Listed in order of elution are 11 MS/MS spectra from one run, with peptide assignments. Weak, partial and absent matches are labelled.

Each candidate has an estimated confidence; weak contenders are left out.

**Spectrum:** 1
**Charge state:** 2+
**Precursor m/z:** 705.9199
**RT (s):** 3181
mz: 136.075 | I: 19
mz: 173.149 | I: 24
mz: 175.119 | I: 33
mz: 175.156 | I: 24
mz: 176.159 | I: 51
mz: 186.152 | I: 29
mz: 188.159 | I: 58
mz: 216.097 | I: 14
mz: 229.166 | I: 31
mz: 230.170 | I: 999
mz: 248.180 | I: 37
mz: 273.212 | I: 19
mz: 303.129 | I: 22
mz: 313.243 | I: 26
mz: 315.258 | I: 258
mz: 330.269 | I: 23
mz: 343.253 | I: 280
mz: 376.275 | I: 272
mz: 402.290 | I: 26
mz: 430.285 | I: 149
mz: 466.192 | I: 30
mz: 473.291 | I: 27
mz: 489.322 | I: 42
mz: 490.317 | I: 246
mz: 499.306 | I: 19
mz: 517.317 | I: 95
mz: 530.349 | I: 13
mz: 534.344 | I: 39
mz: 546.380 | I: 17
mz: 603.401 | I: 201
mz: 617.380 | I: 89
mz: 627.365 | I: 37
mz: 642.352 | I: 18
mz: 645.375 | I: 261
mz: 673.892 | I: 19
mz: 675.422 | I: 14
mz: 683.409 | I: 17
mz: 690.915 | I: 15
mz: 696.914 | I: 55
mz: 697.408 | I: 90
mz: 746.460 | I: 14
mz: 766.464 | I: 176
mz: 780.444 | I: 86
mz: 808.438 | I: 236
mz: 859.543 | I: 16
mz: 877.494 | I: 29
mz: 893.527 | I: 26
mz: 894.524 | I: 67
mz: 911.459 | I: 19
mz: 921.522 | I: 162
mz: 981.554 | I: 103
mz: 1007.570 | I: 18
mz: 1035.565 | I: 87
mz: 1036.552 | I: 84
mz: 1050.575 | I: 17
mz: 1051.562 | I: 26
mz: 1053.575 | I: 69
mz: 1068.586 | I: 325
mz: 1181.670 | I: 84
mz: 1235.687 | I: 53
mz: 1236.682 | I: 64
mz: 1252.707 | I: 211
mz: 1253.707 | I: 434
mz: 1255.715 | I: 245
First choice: [TMT6plex]-ISSQYLNK[TMT6plex]
Estimated probability: 99%
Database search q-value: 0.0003 | From protein: Protein nervous wreck (nwk, X2JAU8) | Species: Drosophila melanogaster | Neutral mass: 1409.825 Da
Fragment matches:
ion	m/z
immonium Y	136.075
internal SQ	216.097
cleaved tag	230.170
internal SSQ	303.129
a1	315.258
b1	343.253
y1	376.275
a2	402.290
b2	430.285
internal SSQY	466.192
y2-NH3	473.291
a3	489.322
y2	490.317
b3-H2O	499.306
b3	517.317
y3	603.401
a4	617.380
b4-H2O	627.365
b4	645.375
p-H2O^2+	696.914
p-NH3^2+	697.408
y4	766.464
a5	780.444
b5	808.438
y5-NH3	877.494
a6	893.527
y5	894.524
b6	921.522
y6	981.554
a7	1007.570
b7	1035.565
y7-H2O	1050.575
y7-NH3	1051.562
y7	1068.586

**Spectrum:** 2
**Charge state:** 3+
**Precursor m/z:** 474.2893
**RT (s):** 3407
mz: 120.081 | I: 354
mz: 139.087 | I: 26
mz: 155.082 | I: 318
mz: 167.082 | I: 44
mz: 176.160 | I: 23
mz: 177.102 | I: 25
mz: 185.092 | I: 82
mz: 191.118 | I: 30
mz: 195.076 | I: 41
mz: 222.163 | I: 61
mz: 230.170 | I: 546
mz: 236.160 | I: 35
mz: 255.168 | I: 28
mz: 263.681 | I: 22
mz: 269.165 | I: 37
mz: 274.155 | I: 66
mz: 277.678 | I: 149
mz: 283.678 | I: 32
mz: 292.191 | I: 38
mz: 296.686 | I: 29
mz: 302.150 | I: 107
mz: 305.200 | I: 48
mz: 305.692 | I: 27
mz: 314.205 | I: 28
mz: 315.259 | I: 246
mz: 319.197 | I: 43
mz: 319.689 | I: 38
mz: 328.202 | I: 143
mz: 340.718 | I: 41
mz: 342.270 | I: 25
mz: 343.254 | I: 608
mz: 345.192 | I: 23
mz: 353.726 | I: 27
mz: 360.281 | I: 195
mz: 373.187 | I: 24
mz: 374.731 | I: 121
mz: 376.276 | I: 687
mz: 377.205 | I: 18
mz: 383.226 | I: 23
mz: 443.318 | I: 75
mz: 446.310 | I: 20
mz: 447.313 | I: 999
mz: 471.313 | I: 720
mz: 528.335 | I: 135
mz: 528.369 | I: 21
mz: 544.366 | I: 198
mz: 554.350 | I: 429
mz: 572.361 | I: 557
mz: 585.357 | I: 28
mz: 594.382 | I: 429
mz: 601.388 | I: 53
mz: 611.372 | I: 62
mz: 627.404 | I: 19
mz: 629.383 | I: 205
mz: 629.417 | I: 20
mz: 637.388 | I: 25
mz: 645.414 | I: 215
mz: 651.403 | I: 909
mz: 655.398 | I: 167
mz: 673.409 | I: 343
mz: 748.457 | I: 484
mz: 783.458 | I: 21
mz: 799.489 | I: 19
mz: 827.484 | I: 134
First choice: [TMT6plex]-IQTTPGFAK[TMT6plex]
Estimated probability: 99%
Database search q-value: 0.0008 | From protein: Phosphate carrier protein, mitochondrial (Mpcp1, Q7JUS9) | Species: Drosophila melanogaster | Neutral mass: 1419.846 Da
Fragment matches:
ion	m/z
immonium F	120.081
internal PG	155.082
cleaved tag	230.170
internal PGF	302.150
a1	315.259
b1	343.254
internal PGFA	373.187
y5^2+	374.731
y1	376.276
a2	443.318
y2	447.313
b2	471.313
a3	544.366
b3-H2O	554.350
b3	572.361
y3	594.382
a4	645.414
y4	651.403
b4-H2O	655.398
b4	673.409
y5	748.457
a6	799.489
b6	827.484

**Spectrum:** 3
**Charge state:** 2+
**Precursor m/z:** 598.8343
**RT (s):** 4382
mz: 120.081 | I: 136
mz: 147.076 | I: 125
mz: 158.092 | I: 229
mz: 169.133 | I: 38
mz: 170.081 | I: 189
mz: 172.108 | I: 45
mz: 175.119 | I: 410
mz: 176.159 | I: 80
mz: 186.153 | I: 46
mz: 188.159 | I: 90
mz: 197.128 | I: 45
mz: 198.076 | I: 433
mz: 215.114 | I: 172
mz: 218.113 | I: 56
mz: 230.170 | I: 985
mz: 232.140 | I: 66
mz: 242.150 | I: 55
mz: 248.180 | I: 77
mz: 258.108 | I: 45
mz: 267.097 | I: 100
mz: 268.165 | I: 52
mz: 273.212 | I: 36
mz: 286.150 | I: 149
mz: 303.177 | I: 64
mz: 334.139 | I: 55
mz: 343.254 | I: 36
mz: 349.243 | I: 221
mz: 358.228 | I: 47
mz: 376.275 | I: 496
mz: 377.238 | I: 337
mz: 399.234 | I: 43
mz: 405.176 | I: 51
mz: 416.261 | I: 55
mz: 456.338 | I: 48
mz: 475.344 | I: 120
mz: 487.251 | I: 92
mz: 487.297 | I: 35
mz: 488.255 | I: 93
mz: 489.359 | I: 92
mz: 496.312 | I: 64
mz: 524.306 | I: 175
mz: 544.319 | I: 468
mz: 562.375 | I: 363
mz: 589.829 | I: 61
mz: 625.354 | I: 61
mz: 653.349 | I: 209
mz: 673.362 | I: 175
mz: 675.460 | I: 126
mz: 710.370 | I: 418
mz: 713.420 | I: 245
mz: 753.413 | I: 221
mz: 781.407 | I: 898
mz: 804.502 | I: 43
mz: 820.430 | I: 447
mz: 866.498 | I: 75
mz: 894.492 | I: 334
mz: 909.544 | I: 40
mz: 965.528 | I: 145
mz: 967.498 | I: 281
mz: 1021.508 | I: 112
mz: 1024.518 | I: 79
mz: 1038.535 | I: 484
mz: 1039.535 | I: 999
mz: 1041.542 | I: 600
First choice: [TMT6plex]-YPYGALQR
Estimated probability: 75%
Neutral mass: 1195.654 Da
Fragment matches:
ion	m/z
y1-NH3	158.092
y1	175.119
cleaved tag	230.170
internal GAL	242.150
y2-NH3	286.150
y2	303.177
y3-NH3	399.234
y3	416.261
y4	487.297
y5	544.319
p-H2O^2+	589.829
a3	625.354
b3	653.349
b4	710.370
a5	753.413
b5	781.407
a6	866.498
b6	894.492

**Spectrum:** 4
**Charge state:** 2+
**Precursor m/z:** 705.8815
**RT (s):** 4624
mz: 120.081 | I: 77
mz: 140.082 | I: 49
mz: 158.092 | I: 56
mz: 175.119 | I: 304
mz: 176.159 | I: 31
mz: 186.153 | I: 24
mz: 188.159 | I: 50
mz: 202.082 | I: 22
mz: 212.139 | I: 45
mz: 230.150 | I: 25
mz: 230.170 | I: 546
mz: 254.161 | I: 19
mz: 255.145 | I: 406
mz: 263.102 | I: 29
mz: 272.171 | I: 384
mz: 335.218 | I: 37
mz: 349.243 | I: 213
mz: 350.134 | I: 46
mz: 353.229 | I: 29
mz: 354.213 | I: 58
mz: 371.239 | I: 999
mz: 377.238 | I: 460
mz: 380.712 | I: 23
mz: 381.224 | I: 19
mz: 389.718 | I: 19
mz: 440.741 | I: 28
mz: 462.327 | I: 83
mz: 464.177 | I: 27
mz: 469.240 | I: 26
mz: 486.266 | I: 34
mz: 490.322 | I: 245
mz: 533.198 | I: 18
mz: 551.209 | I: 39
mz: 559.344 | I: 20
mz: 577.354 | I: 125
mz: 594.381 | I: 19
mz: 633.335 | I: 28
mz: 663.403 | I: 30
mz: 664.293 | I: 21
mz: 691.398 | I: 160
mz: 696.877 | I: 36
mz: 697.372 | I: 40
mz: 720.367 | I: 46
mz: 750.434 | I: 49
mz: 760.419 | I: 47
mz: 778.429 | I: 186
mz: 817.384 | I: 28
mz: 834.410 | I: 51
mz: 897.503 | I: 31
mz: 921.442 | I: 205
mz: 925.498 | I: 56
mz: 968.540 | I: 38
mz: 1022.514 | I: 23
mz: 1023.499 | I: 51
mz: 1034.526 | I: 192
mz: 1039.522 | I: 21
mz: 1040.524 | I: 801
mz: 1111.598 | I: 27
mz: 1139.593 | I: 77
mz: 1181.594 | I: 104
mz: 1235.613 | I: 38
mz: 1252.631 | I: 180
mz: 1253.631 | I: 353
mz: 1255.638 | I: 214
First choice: [TMT6plex]-FISNSFDVPR
Estimated probability: 99%
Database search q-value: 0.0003 | From protein: Heat shock protein 75 kDa, mitochondrial (Trap1, A1Z6L9) | Species: Drosophila melanogaster | Neutral mass: 1409.748 Da
Fragment matches:
ion	m/z
immonium F	120.081
y1-NH3	158.092
y1	175.119
internal SN	202.082
cleaved tag	230.170
y2-H2O	254.161
y2-NH3	255.145
internal FD	263.102
y2	272.171
a1	349.243
internal SFD	350.134
y3-H2O	353.229
y3-NH3	354.213
y3	371.239
b1	377.238
a2	462.327
internal NSFD	464.177
y4-NH3	469.240
y4	486.266
b2	490.322
b3-H2O	559.344
b3	577.354
y5	633.335
a4	663.403
b4	691.398
p-H2O^2+	696.877
p-NH3^2+	697.372
y6	720.367
a5	750.434
b5-H2O	760.419
b5	778.429
y7-NH3	817.384
y7	834.410
a6	897.503
y8	921.442
b6	925.498
b7-H2O	1022.514
b7-NH3	1023.499
y9	1034.526
b7	1040.524
a8	1111.598
b8	1139.593

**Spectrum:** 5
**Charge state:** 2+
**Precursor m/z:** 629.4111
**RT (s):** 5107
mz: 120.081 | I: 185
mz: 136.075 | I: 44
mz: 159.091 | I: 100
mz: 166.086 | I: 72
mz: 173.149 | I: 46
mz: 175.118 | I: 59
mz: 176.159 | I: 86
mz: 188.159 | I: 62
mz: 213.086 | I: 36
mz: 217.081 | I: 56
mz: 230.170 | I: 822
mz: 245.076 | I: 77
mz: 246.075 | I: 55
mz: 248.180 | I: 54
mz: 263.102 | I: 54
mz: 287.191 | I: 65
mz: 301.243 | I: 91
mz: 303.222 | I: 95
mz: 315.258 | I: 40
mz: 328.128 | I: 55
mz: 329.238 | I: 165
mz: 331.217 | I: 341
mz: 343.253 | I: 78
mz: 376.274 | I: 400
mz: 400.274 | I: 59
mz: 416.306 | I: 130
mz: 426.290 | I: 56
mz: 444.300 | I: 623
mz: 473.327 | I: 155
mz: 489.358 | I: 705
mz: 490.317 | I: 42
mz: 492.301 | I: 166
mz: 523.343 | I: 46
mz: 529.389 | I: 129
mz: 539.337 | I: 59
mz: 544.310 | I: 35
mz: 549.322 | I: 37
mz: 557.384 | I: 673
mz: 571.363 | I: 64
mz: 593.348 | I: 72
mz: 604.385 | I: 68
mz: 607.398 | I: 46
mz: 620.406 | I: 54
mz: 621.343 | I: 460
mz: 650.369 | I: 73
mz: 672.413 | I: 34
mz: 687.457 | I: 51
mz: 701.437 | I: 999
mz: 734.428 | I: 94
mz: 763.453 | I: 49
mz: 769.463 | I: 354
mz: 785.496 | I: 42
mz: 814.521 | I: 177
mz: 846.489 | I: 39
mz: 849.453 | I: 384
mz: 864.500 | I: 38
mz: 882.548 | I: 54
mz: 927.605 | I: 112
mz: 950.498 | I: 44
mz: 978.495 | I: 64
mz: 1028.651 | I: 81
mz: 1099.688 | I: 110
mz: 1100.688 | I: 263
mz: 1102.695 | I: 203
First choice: [TMT6plex]-TLLPDIK[TMT6plex]
Estimated probability: 90%
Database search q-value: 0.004 | From protein: SD03967p (ABCG1, Q8T9E6) | Species: Drosophila melanogaster | Neutral mass: 1256.808 Da
Fragment matches:
ion	m/z
internal PD	213.086
cleaved tag	230.170
a1	303.222
b1	331.217
y1	376.274
a2	416.306
b2-H2O	426.290
b2	444.300
y2	489.358
a3	529.389
b3	557.384
y3	604.385
p-H2O^2+	620.406
y4	701.437
b5	769.463
y5	814.521
b6	882.548
y6	927.605

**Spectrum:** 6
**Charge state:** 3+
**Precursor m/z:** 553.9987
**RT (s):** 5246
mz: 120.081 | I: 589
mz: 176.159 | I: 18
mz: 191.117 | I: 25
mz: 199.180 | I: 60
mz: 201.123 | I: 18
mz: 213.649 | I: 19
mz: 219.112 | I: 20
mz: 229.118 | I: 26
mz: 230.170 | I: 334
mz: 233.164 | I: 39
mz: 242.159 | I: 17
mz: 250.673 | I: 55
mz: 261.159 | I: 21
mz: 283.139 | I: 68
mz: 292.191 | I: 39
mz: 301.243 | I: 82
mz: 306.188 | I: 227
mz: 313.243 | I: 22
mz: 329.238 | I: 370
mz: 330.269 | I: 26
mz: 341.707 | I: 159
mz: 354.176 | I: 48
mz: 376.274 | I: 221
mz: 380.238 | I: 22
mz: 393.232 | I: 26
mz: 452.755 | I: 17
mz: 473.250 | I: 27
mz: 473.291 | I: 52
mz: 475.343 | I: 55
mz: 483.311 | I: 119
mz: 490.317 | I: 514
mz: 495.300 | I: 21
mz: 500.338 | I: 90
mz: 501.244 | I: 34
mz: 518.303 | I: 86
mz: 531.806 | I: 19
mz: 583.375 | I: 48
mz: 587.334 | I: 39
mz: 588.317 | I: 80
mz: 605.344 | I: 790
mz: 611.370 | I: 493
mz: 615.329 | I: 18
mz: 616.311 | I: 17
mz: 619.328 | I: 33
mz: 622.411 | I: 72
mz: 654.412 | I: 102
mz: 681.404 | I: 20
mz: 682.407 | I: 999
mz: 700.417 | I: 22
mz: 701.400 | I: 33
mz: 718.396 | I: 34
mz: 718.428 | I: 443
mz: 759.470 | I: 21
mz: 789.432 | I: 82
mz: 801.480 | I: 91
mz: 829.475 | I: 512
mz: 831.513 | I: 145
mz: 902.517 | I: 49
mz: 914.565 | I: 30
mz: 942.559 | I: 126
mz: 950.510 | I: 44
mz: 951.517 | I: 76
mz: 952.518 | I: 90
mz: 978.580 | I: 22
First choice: [TMT6plex]-VPGQAFLIDNK[TMT6plex]
Estimated probability: 99%
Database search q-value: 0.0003 | From protein: Nuclear protein MDM1 (Dmel\CG17816, A8JQV3) | Species: Drosophila melanogaster | Neutral mass: 1658.974 Da
Fragment matches:
ion	m/z
immonium F	120.081
internal AF-CO	191.117
internal ID-CO	201.123
internal AF	219.112
internal ID	229.118
cleaved tag	230.170
internal FL-CO	233.164
internal FL	261.159
internal PGQ	283.139
a1	301.243
b1	329.238
internal PGQA	354.176
y1	376.274
y8^3+	393.232
y2-NH3	473.291
b3	483.311
y2	490.317
internal PGQAF	501.244
a4	583.375
y3-H2O	587.334
y3-NH3	588.317
y3	605.344
b4	611.370
a5	654.412
b5	682.407
y4-H2O	700.417
y4-NH3	701.400
y4	718.428
a6	801.480
b6	829.475
y5	831.513
a7	914.565
b7	942.559
y6	978.580

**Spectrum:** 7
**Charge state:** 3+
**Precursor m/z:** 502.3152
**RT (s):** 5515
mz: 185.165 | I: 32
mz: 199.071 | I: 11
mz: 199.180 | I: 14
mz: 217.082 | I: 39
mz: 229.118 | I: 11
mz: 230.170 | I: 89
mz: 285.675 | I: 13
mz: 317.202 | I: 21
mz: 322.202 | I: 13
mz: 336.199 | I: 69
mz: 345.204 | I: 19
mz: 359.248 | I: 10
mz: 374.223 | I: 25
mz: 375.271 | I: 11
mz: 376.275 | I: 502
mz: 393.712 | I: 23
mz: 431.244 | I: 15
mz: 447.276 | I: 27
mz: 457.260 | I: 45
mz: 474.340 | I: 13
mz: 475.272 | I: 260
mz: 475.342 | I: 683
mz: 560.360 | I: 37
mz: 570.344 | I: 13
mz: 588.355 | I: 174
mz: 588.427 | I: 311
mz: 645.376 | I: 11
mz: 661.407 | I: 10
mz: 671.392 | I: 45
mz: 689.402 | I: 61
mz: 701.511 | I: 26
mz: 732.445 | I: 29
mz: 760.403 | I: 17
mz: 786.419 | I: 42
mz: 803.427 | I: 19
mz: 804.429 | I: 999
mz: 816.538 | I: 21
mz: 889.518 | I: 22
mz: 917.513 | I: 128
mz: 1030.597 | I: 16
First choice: [TMT6plex]-MLMAQIIVK[TMT6plex]
Estimated probability: 70%
Neutral mass: 1503.924 Da
Fragment matches:
ion	m/z
cleaved tag	230.170
y1-NH3	359.248
y1	376.275
y2	475.342
y3	588.427
y4	701.511
b5-H2O	786.419
b5	804.429
a6	889.518
b6	917.513
b7	1030.597

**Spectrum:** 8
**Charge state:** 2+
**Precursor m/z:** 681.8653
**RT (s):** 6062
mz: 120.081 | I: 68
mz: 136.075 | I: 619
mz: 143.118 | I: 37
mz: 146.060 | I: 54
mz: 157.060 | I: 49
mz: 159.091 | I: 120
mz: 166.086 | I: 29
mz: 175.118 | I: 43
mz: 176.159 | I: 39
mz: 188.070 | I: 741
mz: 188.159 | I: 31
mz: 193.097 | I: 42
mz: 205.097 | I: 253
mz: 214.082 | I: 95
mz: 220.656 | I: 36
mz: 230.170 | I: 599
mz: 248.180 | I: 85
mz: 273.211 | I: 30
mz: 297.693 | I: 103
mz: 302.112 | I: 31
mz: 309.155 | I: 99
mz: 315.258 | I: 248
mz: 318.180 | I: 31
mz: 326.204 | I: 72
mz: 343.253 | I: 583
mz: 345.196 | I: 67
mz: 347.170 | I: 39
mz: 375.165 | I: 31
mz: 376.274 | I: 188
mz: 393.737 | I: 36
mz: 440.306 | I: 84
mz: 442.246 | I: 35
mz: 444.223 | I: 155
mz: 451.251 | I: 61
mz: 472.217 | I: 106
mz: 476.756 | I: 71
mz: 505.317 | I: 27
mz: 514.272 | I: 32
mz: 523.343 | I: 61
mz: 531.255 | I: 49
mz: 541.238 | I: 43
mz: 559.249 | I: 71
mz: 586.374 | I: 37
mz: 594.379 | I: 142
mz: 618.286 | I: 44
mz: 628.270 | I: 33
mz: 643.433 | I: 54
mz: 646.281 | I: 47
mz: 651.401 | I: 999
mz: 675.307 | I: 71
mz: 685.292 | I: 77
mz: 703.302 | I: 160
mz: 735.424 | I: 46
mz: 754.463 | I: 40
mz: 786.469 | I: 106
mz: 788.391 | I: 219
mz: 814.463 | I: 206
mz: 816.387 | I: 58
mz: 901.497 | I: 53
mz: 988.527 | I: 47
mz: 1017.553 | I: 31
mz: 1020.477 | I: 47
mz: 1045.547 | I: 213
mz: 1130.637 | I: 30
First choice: [TMT6plex]-IPPGGYSSGLW
Estimated probability: 99%
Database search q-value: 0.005 | Neutral mass: 1361.716 Da
Fragment matches:
ion	m/z
immonium Y	136.075
immonium W	159.091
y1	205.097
cleaved tag	230.170
internal PPGG	309.155
a1	315.258
y2	318.180
b1	343.253
internal PGGY	375.165
b2	440.306
y4-H2O	444.223
internal PPGGY	472.217
y5-H2O	531.255
internal PPGGYS	559.249
b4	594.379
b5	651.401
a6	786.469
b6	814.463
b7	901.497
b8	988.527
a9	1017.553
y10	1020.477
b9	1045.547

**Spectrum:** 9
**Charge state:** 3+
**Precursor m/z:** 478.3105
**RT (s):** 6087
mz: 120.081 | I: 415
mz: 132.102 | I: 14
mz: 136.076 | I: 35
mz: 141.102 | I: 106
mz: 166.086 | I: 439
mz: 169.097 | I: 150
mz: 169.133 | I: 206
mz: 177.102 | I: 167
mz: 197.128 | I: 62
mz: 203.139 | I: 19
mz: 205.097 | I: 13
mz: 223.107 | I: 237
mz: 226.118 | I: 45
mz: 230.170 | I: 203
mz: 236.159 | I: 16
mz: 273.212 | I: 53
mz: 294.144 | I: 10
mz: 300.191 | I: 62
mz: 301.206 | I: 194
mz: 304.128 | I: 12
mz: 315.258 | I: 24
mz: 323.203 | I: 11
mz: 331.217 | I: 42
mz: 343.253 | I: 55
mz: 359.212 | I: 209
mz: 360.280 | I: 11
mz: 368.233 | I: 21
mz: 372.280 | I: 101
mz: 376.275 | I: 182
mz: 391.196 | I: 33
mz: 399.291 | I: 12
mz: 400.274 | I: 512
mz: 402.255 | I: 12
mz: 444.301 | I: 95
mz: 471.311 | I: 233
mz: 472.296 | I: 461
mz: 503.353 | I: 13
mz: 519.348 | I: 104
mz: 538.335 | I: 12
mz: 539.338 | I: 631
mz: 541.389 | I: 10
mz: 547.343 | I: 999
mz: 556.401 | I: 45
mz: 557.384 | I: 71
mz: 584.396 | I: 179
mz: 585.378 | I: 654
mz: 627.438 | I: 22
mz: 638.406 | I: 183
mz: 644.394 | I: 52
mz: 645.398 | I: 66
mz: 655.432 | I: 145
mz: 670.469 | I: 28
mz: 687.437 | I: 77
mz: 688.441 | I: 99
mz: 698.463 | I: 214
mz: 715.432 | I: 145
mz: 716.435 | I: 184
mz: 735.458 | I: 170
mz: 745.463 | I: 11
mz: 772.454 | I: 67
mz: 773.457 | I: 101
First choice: [TMT6plex]-EILIPVYK[TMT6plex]
Estimated probability: 99%
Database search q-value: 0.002 | Neutral mass: 1431.910 Da
Fragment matches:
ion	m/z
immonium Y	136.076
cleaved tag	230.170
a1	331.217
b1	359.212
y4^2+	368.233
y1	376.275
a2	444.301
b2	472.296
y2	539.338
a3	557.384
b3	585.378
y3	638.406
a4	670.469
b4	698.463
y4	735.458

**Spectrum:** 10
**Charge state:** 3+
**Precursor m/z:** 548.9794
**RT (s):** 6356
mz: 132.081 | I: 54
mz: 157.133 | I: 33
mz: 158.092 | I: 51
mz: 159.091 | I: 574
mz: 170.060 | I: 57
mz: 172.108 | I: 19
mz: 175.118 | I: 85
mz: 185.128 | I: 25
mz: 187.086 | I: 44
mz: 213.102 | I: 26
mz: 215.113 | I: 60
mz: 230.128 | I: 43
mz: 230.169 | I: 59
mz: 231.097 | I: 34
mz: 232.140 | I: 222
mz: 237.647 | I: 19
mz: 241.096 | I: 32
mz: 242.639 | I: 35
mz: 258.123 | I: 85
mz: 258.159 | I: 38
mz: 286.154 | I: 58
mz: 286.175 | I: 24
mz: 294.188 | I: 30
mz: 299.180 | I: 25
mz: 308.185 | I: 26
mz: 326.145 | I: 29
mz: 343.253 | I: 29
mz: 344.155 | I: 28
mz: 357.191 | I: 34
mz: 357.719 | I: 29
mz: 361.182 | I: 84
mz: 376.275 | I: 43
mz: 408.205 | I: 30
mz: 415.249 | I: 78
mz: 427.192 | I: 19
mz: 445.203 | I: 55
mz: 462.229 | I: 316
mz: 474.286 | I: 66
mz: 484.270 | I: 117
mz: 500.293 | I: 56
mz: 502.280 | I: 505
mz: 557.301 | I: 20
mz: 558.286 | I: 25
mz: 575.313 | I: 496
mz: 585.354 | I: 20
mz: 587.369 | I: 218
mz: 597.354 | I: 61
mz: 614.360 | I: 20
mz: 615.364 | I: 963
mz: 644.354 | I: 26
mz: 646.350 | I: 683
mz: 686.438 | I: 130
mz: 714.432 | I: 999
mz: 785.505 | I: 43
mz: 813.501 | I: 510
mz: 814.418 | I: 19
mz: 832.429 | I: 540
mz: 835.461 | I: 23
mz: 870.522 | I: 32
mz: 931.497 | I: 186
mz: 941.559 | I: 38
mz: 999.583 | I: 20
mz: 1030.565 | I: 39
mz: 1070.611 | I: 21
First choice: [TMT6plex]-GQSLVVWAITEGR
Estimated probability: 99%
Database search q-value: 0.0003 | Neutral mass: 1643.916 Da
Fragment matches:
ion	m/z
internal AI-CO	157.133
y1-NH3	158.092
immonium W	159.091
y1	175.118
internal AI	185.128
y2-NH3	215.113
internal WA-CO	230.128
cleaved tag	230.169
internal TE	231.097
y2	232.140
internal WA	258.123
internal VW-CO	258.159
internal VW	286.154
internal AIT	286.175
y3-NH3	344.155
internal VWA	357.191
y3	361.182
y7-NH3^2+	408.205
b2	415.249
y4-NH3	445.203
y4	462.229
a3	474.286
b3-H2O	484.270
b3	502.280
y5-H2O	557.301
y5-NH3	558.286
y5	575.313
a4	587.369
b4-H2O	597.354
b4	615.364
y6	646.350
a5	686.438
b5	714.432
a6	785.505
b6	813.501
y7-H2O	814.418
y7	832.429
y8	931.497
b7	999.583
y9	1030.565
b8	1070.611

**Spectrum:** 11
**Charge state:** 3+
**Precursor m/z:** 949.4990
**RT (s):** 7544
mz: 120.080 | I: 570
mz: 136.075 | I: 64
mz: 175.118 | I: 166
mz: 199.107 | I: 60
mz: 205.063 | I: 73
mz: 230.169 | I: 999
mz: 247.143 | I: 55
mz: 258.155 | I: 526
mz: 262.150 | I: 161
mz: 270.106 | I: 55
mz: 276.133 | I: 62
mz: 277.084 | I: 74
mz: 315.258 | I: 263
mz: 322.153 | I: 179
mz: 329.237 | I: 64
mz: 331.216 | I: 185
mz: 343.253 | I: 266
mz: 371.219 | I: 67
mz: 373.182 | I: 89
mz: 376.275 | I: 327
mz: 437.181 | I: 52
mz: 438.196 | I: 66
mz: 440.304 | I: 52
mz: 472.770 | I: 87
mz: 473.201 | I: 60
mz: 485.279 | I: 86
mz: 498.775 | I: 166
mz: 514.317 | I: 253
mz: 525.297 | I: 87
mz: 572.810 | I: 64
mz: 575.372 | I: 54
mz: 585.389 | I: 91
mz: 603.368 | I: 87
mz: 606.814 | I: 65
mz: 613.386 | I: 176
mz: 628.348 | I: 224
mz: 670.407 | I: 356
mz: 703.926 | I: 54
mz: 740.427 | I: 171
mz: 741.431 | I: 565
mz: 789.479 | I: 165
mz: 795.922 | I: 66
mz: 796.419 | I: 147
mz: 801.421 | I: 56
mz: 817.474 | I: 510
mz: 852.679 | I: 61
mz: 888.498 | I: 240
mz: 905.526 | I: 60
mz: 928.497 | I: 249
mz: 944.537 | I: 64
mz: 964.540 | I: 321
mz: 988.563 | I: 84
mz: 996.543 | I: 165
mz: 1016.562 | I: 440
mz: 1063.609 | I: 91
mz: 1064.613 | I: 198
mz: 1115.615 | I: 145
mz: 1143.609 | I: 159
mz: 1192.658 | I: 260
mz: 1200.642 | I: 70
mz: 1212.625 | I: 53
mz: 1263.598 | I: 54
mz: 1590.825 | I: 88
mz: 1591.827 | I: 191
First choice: [TMT6plex]-IGNVGFFVEPTVFSDVK[TMT6plex]DDM[Oxidation]R
Estimated probability: 95%
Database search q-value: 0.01 | Neutral mass: 2845.475 Da
Fragment matches:
ion	m/z
immonium F	120.080
y1	175.118
cleaved tag	230.169
y2-CH4SO	258.155
a1	315.258
y2	322.153
b1	343.253
y3-CH4SO	373.182
y3	437.181
b3	514.317
a4	585.389
b4	613.386
b5	670.407
a6	789.479
b6	817.474
y6-CH4SO	944.537
b7	964.540
b8	1063.609
b9	1192.658
y12-CH4SO	1590.825

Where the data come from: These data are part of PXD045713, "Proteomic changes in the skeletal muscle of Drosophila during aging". The sample was prepared from Drosophila melanogaster. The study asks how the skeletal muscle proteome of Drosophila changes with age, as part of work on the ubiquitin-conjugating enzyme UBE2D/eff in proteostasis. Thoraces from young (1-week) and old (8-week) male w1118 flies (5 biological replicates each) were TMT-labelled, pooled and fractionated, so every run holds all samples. Sample conditions: run type: fraction series; strain: w1118; material: thorax (skeletal muscle), male; mixed conditions: age 1 week and 8 weeks; fraction: 4. The digesting enzyme was trypsin. Peptides were fragmented with HCD and the spectra were recorded on Orbitrap Fusion.